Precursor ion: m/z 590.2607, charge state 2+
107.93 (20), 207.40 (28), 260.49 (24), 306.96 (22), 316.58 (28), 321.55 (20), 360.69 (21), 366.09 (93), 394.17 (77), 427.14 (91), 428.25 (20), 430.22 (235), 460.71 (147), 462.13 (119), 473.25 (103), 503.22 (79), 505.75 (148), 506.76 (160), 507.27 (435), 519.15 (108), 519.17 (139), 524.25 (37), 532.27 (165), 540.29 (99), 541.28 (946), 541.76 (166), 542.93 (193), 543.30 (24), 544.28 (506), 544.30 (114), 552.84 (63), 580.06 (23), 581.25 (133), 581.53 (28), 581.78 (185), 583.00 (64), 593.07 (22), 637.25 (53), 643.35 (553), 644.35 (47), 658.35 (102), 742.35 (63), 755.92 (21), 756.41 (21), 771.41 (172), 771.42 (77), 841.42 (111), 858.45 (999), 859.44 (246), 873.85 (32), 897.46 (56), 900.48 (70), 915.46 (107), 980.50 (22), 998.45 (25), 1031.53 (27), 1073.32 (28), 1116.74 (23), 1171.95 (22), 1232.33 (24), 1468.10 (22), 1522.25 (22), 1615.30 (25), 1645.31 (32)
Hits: {"S[Phospho]PGSQVASNPR": 0.99}
Formula: C44H75N16O20P
Precursor mass error: -1.1 ppm
Backbone bonds with an ion: 7 of 10
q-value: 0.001
Precursor neutral mass: 1178.507 Da
Peptide ends: one end was not made by the enzyme
Order taken from the database: S8-R11
Fragment matches:
- 473.25: y4
- 544.28: y5
- 643.35: y6
- 771.41: y7
- 858.45: y8
- 915.46: y9
- 506.76: y10 2+
- 841.42: y8-NH3
- 897.46: y9-H2O
- 519.17: b5-H2O
- 541.28: precursor-H3PO4 2+
- 581.25: precursor-H2O 2+

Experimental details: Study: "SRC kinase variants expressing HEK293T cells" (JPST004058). Sample: Homo sapiens. Peptides were generated by digestion with trypsin.